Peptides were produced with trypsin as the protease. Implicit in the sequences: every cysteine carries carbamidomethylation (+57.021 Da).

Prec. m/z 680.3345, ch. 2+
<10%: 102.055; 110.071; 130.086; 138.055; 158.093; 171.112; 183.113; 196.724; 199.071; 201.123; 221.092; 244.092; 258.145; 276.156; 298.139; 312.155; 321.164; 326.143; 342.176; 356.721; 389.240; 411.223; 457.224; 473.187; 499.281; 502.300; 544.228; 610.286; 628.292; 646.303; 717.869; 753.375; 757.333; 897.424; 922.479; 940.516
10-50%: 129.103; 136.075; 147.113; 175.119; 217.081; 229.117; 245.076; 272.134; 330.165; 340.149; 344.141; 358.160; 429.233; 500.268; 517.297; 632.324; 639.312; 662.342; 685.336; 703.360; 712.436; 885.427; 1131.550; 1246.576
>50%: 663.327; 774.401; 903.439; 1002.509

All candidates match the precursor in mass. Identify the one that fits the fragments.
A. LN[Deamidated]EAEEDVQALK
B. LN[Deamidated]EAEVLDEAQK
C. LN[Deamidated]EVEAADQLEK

LN[Deamidated]EVEAADQLEK, listed as C.

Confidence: 0.99
Labelled peaks: 147.113 y1; 276.156 y2; 389.240 y3; 517.297 y4; 632.324 y5; 703.360 y6; 774.401 y7; 903.439 y8; 1002.509 y9; 1131.550 y10; 1246.576 y11; 229.117 b2; 358.160 b3; 457.224 b4; 129.103 y1-H2O; 130.086 y1-NH3; 258.145 y2-H2O; 500.268 y4-NH3; 885.427 y8-H2O; 340.149 b3-H2O; 201.123 a2; 330.165 a3; 429.233 a4; 217.081 internal N[Deamidated]E-CO; 244.092 internal DQ; 245.076 internal N[Deamidated]E; 473.187 internal N[Deamidated]EVE; 102.055 imm E